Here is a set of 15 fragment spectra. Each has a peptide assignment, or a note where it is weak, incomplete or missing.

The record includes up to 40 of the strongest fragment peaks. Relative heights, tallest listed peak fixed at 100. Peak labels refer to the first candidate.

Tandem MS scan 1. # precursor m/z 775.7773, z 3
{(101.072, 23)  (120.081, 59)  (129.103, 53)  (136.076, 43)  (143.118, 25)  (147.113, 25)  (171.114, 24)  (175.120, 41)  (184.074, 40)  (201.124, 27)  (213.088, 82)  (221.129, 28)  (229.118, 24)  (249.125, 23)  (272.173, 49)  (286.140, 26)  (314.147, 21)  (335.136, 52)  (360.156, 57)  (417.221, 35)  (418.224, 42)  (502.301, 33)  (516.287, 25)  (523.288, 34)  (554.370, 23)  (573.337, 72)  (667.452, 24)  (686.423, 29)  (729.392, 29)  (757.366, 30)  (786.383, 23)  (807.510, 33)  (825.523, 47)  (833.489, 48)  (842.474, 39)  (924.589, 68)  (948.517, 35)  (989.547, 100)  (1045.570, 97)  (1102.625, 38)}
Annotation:
147.113: y1 +K
502.301: y4 +NQI
573.337: y5 +A
686.423: y6 +I
833.489: y7 +F
948.517: y8 +D
1045.570: y9 +P
523.288: y9²⁺
554.370: b6
667.452: b7 +L
825.523: b9 +GT
924.589: b10 +V
129.103: y1-H2O
120.081: b3-H2O²⁺
807.510: b9-H2O
286.140: int. VEG
314.147: int. ANQ
360.156: int. PDF
101.072: imm Q
Matches:
1. KAGILALGTVVEGAPDFIANQIK [high, 99%]
Elemental formula: C106H177N27O31; Matched intensity: 50%; Measured neutral mass: 2324.310 Da; Stretches of unproven order: K1-A6, G8-T9, V11-A14, N20-I22

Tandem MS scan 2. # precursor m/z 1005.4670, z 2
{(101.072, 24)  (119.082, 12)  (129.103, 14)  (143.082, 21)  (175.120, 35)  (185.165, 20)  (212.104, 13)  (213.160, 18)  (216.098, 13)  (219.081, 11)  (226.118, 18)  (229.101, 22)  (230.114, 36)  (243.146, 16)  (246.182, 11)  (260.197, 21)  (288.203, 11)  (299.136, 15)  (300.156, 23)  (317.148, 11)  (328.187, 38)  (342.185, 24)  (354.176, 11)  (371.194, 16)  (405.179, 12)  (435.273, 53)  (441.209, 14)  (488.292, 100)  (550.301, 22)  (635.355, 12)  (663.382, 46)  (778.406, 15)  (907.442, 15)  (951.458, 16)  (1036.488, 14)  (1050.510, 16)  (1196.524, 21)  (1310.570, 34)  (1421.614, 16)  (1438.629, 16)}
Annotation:
175.120: y1 +R
288.203: y2 +L
435.273: y3 +F
550.301: y4 +D
663.382: y5 +L
778.406: y6 +D
907.442: y7 +E
1036.488: y8 +E
1196.524: y9 +C(cam)
1310.570: y10 +N
1438.629: y11 +Q
143.082: b2 +AA
1421.614: y11-NH3
226.118: b3-H2O
354.176: b4-H2O
441.209: b5-H2O
212.104: int. TQ-H2O
216.098: int. QS
230.114: int. TQ
299.136: int. TQS-H2O
317.148: int. TQS
101.072: imm Q
Matches:
1. AATQSLQNC(cam)EEDLDFLR [high, 99%]
Elemental formula: C83H132N24O32S; Matched intensity: 54%; Measured neutral mass: 2008.919 Da; Stretches of unproven order: T3-L6

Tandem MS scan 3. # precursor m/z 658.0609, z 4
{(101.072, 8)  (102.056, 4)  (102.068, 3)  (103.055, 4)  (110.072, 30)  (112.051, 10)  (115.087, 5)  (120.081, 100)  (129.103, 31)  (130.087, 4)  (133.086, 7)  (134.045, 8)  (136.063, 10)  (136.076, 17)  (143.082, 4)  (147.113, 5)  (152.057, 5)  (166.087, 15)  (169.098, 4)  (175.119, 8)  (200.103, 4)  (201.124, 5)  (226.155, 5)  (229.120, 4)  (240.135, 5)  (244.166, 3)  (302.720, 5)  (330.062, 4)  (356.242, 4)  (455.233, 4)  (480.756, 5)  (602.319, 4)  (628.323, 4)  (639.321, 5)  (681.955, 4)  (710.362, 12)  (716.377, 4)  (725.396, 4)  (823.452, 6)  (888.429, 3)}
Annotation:
147.113: y1 +K
244.166: y2 +P
639.321: y7
710.362: y8 +A
823.452: y9 +L
480.756: y10²⁺ +H
602.319: y13²⁺ +ATA
716.377: y15²⁺ +DI
356.242: b3 +RAK
129.103: y1-H2O
130.087: y1-NH3
226.155: y2-H2O
201.124: int. DI-CO
229.120: int. DI
110.072: imm H
120.081: imm F
136.076: imm Y
Matches:
1. RAKSYSDFY(ph)DIATAHLAGSHGGPK [very low, 30%]
2. RAKS(ph)YSDFYDIATAHLAGSHGGPK [very low, 25%]
3. RAKSYS(ph)DFYDIATAHLAGSHGGPK [very low, 20%]
4. RAKSY(ph)SDFYDIATAHLAGSHGGPK [very low, 15%]
The doubt is over which residue is modified.
Measured neutral mass: 2628.214 Da

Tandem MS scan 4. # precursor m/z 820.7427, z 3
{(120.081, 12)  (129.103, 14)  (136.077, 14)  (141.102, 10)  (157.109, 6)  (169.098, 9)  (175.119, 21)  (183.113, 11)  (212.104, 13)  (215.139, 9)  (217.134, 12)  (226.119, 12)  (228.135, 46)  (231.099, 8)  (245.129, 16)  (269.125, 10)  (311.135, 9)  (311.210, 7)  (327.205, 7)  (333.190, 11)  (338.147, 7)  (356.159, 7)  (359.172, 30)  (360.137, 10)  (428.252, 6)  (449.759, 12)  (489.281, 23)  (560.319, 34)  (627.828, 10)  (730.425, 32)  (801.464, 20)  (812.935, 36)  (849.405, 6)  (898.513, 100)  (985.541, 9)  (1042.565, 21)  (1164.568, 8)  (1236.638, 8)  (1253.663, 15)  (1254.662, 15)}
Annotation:
175.119: y1 +R
333.190: y3 +AS
489.281: y5 +GV
560.319: y6 +A
730.425: y8 +GI
801.464: y9 +A
898.513: y10 +P
449.759: y10²⁺
985.541: y11 +S
1042.565: y12 +G
1253.663: y14 +PN
228.135: b2 +LN
327.205: b3 +V
428.252: b4 +T
849.405: b7 +EEY
157.109: y1-H2O
245.129: y2-NH3
1236.638: y14-NH3
141.102: int. PA-CO
169.098: int. PA
212.104: int. NP
226.119: int. PAG
231.099: int. TE
269.125: int. PNG
356.159: int. PNGS
359.172: int. PFN
120.081: imm F
136.077: imm Y
1254.662: y14 M+1
Matches:
1. LNVTEEYPFNPNGSPAGIAGVASR [high, 99%]
Elemental formula: C108H166N30O36; Matched intensity: 80%; Measured neutral mass: 2459.206 Da; Stretches of unproven order: L1-N2, E5-Y7, P8-N10, P11-N12, G17-I18, G20-V21, A22-S23

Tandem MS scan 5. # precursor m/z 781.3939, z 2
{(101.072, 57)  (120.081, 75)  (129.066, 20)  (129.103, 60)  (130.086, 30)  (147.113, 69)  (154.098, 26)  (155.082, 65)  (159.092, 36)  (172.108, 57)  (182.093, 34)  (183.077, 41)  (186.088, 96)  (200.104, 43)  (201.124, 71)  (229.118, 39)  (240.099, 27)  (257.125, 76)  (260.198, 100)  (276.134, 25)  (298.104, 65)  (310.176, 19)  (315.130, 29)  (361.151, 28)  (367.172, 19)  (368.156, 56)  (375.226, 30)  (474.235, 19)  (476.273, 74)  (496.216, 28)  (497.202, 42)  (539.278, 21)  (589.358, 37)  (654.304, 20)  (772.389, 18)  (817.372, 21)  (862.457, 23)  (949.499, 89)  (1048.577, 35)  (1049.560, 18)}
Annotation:
147.113: y1 +K
260.198: y2 +L
375.226: y3 +D
476.273: y4 +T
589.358: y5 +L
949.499: y8 +SSW
1048.577: y9 +V
200.104: b2 +QA
257.125: b3 +G
129.103: y1-H2O
130.086: y1-NH3
182.093: b2-H2O
183.077: b2-NH3
240.099: b3-NH3
367.172: b4-H2O
368.156: b4-NH3
496.216: b5-H2O
497.202: b5-NH3
101.072: a1
172.108: a2
772.389: p-H2O²⁺
129.066: int. AG
186.088: int. GQ
201.124: int. EV-CO
229.118: int. EV
315.130: int. GQE
361.151: int. SSW
474.235: int. SSWL
159.092: imm W
Matches:
1. QAGQEVSSWLTDLK [high, 99%]
Elemental formula: C68H108N18O24; Matched intensity: 78%; Measured neutral mass: 1560.773 Da; Stretches of unproven order: Q1-A2, Q4-E5, S7-W9

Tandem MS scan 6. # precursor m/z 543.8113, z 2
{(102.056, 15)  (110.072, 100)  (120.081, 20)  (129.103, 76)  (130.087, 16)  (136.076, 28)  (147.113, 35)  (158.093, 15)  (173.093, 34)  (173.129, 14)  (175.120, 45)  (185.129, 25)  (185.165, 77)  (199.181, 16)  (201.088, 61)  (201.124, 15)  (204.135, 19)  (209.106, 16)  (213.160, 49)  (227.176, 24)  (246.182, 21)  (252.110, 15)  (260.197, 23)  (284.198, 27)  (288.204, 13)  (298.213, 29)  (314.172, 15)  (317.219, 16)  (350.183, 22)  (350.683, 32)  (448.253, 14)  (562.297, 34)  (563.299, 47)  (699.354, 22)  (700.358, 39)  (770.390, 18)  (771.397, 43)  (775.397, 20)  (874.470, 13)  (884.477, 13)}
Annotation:
147.113: y1 +K
204.135: y2 +G
775.397: y8
874.470: y9 +V
213.160: b2 +VL
129.103: y1-H2O
130.087: y1-NH3
185.165: a2
Matches:
1. VLVTGDLNAGK [fairly high, 90%]
Elemental formula: C47H83N13O16; Matched intensity: 26%; Measured neutral mass: 1085.608 Da; Stretches of unproven order: V1-L2, T4-A9

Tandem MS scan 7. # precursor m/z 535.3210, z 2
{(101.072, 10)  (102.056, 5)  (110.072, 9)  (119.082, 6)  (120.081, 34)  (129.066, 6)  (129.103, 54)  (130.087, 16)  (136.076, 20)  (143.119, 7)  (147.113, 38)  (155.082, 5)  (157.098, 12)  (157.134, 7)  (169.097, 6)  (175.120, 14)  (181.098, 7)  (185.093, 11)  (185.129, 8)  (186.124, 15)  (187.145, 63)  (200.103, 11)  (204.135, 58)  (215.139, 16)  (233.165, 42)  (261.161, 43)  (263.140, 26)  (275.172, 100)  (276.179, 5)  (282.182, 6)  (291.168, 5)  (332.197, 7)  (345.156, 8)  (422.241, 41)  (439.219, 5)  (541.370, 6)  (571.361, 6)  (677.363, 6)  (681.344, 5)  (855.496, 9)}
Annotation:
147.113: y1 +K
541.370: y5
855.496: y8 +AEN
215.139: b2 +TL
129.103: y1-H2O
130.087: y1-NH3
187.145: a2
102.056: imm E
Matches:
1. TLAENPAIIK [fairly high, 90%]
Elemental formula: C48H84N12O15; Matched intensity: 27%; Measured neutral mass: 1068.627 Da; Stretches of unproven order: T1-L2, A3-N5, P6-I9

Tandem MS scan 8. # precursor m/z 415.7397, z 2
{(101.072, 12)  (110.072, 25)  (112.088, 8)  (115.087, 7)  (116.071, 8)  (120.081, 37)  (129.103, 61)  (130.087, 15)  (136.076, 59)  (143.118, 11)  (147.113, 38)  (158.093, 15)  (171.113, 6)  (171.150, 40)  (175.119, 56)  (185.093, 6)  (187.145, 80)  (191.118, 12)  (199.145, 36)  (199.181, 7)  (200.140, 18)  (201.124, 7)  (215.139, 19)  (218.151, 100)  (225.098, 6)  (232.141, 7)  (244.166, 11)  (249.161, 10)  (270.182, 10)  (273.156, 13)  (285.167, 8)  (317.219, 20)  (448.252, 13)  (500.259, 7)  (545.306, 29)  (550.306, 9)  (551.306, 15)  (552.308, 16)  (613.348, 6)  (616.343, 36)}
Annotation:
175.119: y1 +R
448.252: y4 +SVS
545.306: y5 +P
273.156: y5²⁺
616.343: y6 +A
215.139: b2 +TI
158.093: y1-NH3
187.145: a2
112.088: imm R-NH3
Matches:
1. TIAPSVSR [high, 99%]
Elemental formula: C35H63N11O12; Matched intensity: 30%; Measured neutral mass: 829.465 Da; Stretches of unproven order: T1-I2, S5-S7

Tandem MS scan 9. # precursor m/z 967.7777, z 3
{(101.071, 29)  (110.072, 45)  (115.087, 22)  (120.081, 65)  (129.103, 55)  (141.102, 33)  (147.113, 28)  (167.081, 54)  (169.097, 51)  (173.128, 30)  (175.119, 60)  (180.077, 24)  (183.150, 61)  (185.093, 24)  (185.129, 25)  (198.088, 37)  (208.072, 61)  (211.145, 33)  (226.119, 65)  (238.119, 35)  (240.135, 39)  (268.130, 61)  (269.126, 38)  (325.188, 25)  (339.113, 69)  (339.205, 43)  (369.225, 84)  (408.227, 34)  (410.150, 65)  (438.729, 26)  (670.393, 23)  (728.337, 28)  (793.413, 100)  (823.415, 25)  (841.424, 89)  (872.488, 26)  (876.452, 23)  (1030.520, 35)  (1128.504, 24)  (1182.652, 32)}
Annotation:
147.113: y1 +K
793.413: y7
1128.504: y10 +PGT(ph)
728.337: b7
841.424: b8 +L
129.103: y1-H2O
876.452: y8-H3PO4
438.729: y8-H3PO4²⁺
1030.520: y10-H3PO4
823.415: b8-H2O
240.135: int. AAP
339.205: int. PIQ
101.071: imm Q
110.072: imm H
120.081: imm F
Matches:
1. LGHSEFGLPIQS(ph)AAPSTPGT(ph)PVDSTFK [very low, 25%]
2. LGHSEFGLPIQSAAPS(ph)TPGT(ph)PVDSTFK [very low, 20%]
3. LGHSEFGLPIQSAAPST(ph)PGT(ph)PVDSTFK [very low, 15%]
The doubt is over which residue is modified.
Measured neutral mass: 2900.311 Da

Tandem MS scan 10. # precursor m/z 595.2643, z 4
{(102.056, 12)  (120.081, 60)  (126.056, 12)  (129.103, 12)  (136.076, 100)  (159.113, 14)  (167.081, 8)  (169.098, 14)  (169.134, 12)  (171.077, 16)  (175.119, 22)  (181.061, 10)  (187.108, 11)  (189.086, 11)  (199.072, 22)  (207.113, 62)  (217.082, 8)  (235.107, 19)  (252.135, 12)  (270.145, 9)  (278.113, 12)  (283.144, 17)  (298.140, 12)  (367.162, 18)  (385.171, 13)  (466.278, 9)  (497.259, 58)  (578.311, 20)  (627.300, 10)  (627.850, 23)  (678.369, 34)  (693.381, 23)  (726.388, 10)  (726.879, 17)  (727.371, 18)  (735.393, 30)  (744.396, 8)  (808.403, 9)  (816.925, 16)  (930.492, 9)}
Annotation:
497.259: y5
693.381: y7 +PV
217.082: b2 +ES
930.492: y10-H3PO4
627.300: y12-H2O²⁺
727.371: y14-H2O²⁺
744.396: y15-H3PO4²⁺
199.072: b2-H2O
298.140: b3-H2O
385.171: b4-H3PO4
102.056: a1
189.086: a2
159.113: int. SV-CO
169.098: int. PA
187.108: int. SV
278.113: int. YN
120.081: imm F
136.076: imm Y
Matches:
1. ESVS(ph)FYNTVSRPAS(ph)PVGGHRA [low, 50%]
2. ESVSFYNTVS(ph)RPAS(ph)PVGGHRA [very low, 15%]
3. ESVSFY(ph)NTVSRPAS(ph)PVGGHRA [very low, 10%]
The doubt is over which residue is modified.
Measured neutral mass: 2377.028 Da

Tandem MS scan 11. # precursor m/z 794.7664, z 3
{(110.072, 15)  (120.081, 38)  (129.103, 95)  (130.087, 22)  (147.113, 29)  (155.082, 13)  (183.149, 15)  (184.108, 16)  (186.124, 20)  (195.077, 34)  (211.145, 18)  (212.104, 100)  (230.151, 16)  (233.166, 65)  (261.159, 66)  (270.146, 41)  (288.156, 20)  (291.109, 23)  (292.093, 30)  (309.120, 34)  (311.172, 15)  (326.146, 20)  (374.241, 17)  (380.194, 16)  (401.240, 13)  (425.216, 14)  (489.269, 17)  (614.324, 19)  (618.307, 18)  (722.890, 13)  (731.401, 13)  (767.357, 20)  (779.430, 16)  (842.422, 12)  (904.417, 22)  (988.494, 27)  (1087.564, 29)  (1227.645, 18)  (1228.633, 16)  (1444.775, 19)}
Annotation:
147.113: y1 +K
374.241: y3 +NL
489.269: y4 +D
618.307: y5 +E
731.401: y6 +I
988.494: y8 +EQ
1087.564: y9 +V
1444.775: y13
722.890: y13²⁺
779.430: y14²⁺ +L
212.104: b2 +NP
326.146: b3 +N
425.216: b4 +V
129.103: y1-H2O
130.087: y1-NH3
842.422: y7-NH3
195.077: b2-NH3
309.120: b3-NH3
184.108: a2
230.151: int. TK
270.146: int. VST-H2O
288.156: int. VST
311.172: int. PNV
401.240: int. STVI
Matches:
1. NPNVSTVILGATKVEQIEDNLK [high, 99%]
Elemental formula: C103H176N28O36; Matched intensity: 61%; Measured neutral mass: 2381.277 Da; Stretches of unproven order: N1-P2, S5-I8, G10-K13, E15-Q16, N20-L21

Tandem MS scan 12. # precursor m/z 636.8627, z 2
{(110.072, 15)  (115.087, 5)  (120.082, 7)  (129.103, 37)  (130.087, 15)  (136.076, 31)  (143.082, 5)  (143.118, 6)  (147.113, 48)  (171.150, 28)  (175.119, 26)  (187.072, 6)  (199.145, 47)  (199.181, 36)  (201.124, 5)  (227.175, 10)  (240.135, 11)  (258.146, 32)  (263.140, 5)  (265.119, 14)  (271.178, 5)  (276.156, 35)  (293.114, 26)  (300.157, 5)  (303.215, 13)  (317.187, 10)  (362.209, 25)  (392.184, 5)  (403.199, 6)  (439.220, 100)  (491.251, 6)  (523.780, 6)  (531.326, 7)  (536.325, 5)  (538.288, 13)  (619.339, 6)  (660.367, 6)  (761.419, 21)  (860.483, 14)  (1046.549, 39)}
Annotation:
175.119: y1 +R
531.326: y4 +EKV
660.367: y5 +E
761.419: y6 +T
860.483: y7 +V
1046.549: y9 +GE
523.780: y9²⁺
227.175: b2 +IL
199.181: a2
300.157: int. LGE
Matches:
1. ILGEVTEEKVR [high, 99%]
Elemental formula: C55H97N15O19; Matched intensity: 23%; Measured neutral mass: 1271.711 Da; Stretches of unproven order: G3-E4, E8-V10

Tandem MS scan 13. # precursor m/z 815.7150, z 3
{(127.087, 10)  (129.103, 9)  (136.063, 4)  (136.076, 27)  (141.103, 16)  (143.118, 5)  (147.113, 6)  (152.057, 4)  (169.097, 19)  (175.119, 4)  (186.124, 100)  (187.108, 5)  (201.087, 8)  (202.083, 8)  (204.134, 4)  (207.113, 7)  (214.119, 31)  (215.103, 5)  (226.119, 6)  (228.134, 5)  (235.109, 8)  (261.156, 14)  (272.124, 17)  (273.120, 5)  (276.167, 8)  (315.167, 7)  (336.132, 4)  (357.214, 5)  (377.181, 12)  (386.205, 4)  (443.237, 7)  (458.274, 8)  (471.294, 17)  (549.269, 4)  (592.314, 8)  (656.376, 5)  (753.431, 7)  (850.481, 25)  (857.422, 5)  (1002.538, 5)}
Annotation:
147.113: y1 +K
204.134: y2 +G
261.156: y3 +G
471.294: y5 +PL
214.119: b2 +NV
377.181: b3 +Y
129.103: y1-H2O
187.108: y2-NH3
357.214: y4-NH3
186.124: a2
201.087: int. AE
202.083: int. SN
207.113: int. YA-CO
228.134: int. NL
235.109: int. YA
273.120: int. ASN
315.167: int. SNL
386.205: int. ASNL
136.076: imm Y
Matches:
1. NVYASNLAETDAGTANKSS(ph)PLGGK [low, 60%]
2. NVYASNLAETDAGTANKS(ph)SPLGGK [very low, 15%]
3. NVYASNLAETDAGT(ph)ANKSSPLGGK [very low, 5%]
The doubt is over which residue is modified.
Measured neutral mass: 2444.123 Da

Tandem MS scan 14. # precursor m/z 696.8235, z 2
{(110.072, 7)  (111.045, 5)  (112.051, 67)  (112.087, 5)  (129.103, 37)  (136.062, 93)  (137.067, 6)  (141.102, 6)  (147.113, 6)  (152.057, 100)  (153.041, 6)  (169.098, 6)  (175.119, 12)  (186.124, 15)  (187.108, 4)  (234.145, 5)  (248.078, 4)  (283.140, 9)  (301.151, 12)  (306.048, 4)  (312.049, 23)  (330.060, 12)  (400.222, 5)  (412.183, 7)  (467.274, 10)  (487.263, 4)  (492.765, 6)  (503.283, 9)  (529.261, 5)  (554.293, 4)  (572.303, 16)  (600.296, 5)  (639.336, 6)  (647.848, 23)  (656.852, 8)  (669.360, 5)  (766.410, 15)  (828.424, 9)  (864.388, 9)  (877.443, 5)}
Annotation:
147.113: y1 +K
234.145: y2 +S
503.283: y5 +PTA
864.388: y8 +PPS(ph)
186.124: b2 +GK
301.151: b3 +D
400.222: b4 +V
529.261: b5 +E
129.103: y1-H2O
572.303: y6-H3PO4
669.360: y7-H3PO4
766.410: y8-H3PO4
169.098: b2-NH3
283.140: b3-H2O
Matches:
1. GKDVEPPS(ph)PTASK [high, 98%]
Elemental formula: C56H94N15O24P; Matched intensity: 26%; Measured neutral mass: 1391.632 Da; Stretches of unproven order: G1-K2, P6-S8, P9-A11

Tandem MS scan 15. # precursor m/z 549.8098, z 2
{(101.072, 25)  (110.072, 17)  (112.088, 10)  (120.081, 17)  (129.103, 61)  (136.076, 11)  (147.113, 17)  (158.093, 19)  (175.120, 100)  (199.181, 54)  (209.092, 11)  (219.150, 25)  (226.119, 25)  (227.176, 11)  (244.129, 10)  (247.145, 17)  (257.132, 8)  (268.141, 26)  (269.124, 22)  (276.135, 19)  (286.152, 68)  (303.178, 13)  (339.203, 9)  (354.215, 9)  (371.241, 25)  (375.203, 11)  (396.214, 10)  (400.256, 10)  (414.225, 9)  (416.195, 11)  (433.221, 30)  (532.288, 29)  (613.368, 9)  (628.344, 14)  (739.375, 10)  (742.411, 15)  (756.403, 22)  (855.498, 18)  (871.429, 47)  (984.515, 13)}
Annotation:
147.113: y1 +K
400.256: y4 +GPV
613.368: y6 +VN
742.411: y7 +E
855.498: y8 +L
244.129: b2 +DK
129.103: y1-H2O
226.119: b2-H2O
339.203: b3-H2O
Matches:
1. DKLEVNGPVK [high, 99%]
Elemental formula: C48H83N13O16; Matched intensity: 20%; Measured neutral mass: 1097.605 Da; Stretches of unproven order: D1-K2, V5-N6, G7-V9

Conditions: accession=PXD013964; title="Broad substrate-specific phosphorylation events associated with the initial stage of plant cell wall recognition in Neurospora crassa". Sampled organism(s): Neurospora crassa. Protease used: trypsin. MS/MS acquired on Q Exactive.